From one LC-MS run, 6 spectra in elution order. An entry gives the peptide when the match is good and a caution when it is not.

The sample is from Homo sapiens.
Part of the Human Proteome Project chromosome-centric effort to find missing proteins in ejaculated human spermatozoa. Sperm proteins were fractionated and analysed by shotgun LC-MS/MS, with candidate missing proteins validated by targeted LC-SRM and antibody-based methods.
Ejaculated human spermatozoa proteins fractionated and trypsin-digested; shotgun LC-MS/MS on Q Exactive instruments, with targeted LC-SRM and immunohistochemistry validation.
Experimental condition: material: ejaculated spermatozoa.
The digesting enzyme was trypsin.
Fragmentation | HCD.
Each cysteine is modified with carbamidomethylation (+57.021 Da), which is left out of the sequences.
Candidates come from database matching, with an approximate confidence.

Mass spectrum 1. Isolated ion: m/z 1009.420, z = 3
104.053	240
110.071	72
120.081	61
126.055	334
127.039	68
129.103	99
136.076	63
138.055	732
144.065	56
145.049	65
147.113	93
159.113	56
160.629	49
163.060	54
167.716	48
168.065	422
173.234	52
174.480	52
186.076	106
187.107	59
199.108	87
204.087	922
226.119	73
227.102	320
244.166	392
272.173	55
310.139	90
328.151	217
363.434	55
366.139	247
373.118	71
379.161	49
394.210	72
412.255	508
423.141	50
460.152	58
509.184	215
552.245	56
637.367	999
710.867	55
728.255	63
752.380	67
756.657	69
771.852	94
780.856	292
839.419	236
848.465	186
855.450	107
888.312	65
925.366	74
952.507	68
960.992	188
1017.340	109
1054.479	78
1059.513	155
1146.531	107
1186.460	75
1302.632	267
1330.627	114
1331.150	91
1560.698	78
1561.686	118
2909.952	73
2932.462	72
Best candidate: SVPCDSNEANEMMPETSSGYSDPQPAPK via the M+1 peak [about even]; or SVPCDSNEAN[+0.9840]EMMPETSSGYSDPQPAPK [less likely]; or SVPCDSN[+0.9840]EANEMMPETSSGYSDPQPAPK [less likely]
Fragment assignments under the best match: y1 147.113; y2 244.166; y4 412.255; y6 637.367; y7 752.380; y8 839.419; y10 1059.513; y11 1146.531; y15 1560.698; y15(2+) 780.856; b2 187.107; y1-H2O 129.103; y15-H2O(2+) 771.852; a2 159.113; PET-H2O internal 310.139; PET internal 328.151; PCD internal 373.118; imm. M 104.053; imm. Y 136.076

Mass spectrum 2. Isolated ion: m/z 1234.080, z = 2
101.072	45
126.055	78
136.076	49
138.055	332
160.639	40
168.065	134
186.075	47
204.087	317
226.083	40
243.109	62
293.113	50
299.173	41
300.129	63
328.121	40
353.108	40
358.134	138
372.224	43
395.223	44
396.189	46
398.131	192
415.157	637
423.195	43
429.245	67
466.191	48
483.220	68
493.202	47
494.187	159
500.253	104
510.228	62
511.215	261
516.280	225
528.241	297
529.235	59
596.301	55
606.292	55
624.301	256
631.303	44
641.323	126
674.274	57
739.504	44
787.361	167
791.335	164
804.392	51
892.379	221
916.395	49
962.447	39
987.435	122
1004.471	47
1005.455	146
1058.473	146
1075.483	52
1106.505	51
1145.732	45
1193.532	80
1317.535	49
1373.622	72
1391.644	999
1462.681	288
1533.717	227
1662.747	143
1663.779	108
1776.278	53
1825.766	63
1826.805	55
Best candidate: DNQGILYEAAPTSTLTCDSGPQK via the M+1 peak [highly likely]
Fragment assignments: y3 372.224; y4 429.245; y5 516.280; y6 631.303; y7 791.335; y8 892.379; y9 1005.455; y10 1106.505; y11 1193.532; y13 1391.644; y14 1462.681; y15 1533.717; y16 1662.747; b3 358.134; b4 415.157; b5 528.241; b6 641.323; b7 804.392; b9 1004.471; y13-H2O 1373.622; b4-NH3 398.131; b5-H2O 510.228; b5-NH3 511.215; b6-NH3 624.301; b7-NH3 787.361; b8-NH3 916.395; b9-NH3 987.435; b10-NH3 1058.473; NQ internal 243.109; YE internal 293.113; QGI internal 299.173; NQG internal 300.129; imm. Q 101.072; imm. Y 136.076

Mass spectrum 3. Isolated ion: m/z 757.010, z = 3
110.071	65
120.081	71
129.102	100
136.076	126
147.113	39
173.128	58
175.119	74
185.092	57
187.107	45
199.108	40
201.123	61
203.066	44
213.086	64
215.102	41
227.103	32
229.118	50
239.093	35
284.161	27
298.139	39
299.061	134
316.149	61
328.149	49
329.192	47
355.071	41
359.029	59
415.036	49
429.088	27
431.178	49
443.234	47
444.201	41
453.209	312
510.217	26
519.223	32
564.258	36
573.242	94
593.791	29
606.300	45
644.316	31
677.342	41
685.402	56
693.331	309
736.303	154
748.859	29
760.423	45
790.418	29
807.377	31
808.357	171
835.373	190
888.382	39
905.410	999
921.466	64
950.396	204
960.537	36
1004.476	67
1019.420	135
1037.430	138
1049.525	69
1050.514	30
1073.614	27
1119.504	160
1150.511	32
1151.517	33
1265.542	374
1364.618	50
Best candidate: DRWDYVDSIDVPDSYNGPR [almost certain]
Fragment assignments: y1 175.119; y3 329.192; y4 443.234; y5 606.300; y6 693.331; y7 808.357; y8 905.410; y8(2+) 453.209; y9 1004.476; y10 1119.504; b4 573.242; b5 736.303; b6 835.373; b7 950.396; b8 1037.430; b8(2+) 519.223; b9 1150.511; b10 1265.542; b11 1364.618; y8-NH3 888.382; y8-H2O(2+) 444.201; b8-H2O 1019.420; b8-H2O(2+) 510.217; a6 807.377; SI-CO internal 173.128; PD-CO internal 185.092; VD-CO internal 187.107; SI internal 201.123; DS internal 203.066; PD internal 213.086; VD internal 215.102; ID internal 229.118; DSI-H2O internal 298.139; DSI internal 316.149; DSID internal 431.178; imm. Y 136.076; b9 iso1 1151.517

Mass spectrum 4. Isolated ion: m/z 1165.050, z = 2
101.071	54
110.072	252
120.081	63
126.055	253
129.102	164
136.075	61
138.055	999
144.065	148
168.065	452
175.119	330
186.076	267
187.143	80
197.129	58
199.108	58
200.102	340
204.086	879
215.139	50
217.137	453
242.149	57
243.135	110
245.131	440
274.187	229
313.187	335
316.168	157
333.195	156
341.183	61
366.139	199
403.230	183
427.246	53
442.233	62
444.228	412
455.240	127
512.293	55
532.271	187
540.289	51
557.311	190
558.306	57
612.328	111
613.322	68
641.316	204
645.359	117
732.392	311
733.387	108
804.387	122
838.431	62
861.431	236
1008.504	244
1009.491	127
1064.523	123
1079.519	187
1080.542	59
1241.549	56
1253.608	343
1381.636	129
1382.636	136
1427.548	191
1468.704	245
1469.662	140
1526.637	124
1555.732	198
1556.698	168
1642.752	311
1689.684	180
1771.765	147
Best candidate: MIAQIESSSQSSAFESLEEVR via the M+1 peak [more likely than not]; or MIAQIESSSQ[+0.9840]SSAFESLEEVR [less likely]
Fragment assignments under the best match: y1 175.119; y2 274.187; y3 403.230; y4 532.271; y5 645.359; y6 732.392; y7 861.431; y8 1008.504; y9 1079.519; y11 1253.608; y12 1381.636; y13 1468.704; y14 1555.732; y15 1642.752; b2 245.131; b3 316.168; b4 444.228; b5 557.311; b5-NH3 540.289; a2 217.137; AQ internal 200.102; IE-CO internal 215.139; QI internal 242.149; IE internal 243.135; IAQ internal 313.187; imm. Q 101.071; imm. F 120.081; y12 iso1 1382.636

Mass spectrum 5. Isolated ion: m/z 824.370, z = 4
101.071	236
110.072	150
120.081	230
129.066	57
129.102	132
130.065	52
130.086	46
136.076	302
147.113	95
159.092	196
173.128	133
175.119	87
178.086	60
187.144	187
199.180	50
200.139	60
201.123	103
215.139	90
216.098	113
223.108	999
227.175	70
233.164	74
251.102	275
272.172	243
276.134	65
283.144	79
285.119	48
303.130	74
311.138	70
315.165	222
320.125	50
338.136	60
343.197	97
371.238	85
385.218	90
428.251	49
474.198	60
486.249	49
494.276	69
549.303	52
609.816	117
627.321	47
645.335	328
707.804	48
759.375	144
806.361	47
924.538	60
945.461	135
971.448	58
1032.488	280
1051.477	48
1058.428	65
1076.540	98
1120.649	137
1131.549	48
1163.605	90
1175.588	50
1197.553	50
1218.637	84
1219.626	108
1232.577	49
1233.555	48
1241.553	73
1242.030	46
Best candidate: SYSSQFLDTYDAHNMSVDTVSWNPYHTK via the M+1 peak [highly likely]
Fragment assignments: y1 147.113; y3 385.218; y5 645.335; y6 759.375; y7 945.461; y8 1032.488; y9 1131.549; y18(2+) 1051.477; b2 251.102; b3 338.136; y1-H2O 129.102; y1-NH3 130.086; y5-H2O 627.321; b3-H2O 320.125; a2 223.108; TV-CO internal 173.128; TV internal 201.123; SQ internal 216.098; QF internal 276.134; SSQ-H2O internal 285.119; SSQ internal 303.130; imm. Q 101.071; imm. H 110.072; imm. F 120.081; imm. Y 136.076; imm. W 159.092

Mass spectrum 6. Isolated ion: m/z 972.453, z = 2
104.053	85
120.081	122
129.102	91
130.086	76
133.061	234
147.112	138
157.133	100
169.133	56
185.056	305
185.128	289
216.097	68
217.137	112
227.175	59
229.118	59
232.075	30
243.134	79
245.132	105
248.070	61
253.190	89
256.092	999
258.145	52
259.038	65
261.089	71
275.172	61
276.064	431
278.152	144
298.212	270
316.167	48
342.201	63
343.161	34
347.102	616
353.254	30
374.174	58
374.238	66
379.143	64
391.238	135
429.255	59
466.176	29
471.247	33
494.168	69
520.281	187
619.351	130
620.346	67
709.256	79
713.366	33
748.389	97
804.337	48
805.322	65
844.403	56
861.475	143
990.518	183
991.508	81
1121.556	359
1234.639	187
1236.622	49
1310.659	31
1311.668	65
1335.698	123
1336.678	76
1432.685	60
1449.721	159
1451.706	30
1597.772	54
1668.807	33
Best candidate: DCAFNTLMELEVELMK via the M+1 peak [highly likely]
Fragment assignments: y1 147.112; y2 278.152; y3 391.238; y4 520.281; y5 619.351; y6 748.389; y7 861.475; y8 990.518; y9 1121.556; y10 1234.639; y11 1335.698; y12 1449.721; b2 276.064; b3 347.102; b4 494.168; b6 709.256; y1-H2O 129.102; y1-NH3 130.086; y12-NH3 1432.685; b7-H2O 804.337; b7-NH3 805.322; a2 248.070; a4 466.176; NT internal 216.097; LM-CO internal 217.137; EV internal 229.118; CA internal 232.075; EL internal 243.134; LM internal 245.132; ME internal 261.089; LEV internal 342.201; LME internal 374.174; CAF internal 379.143; ELEV internal 471.247; imm. M 104.053; imm. F 120.081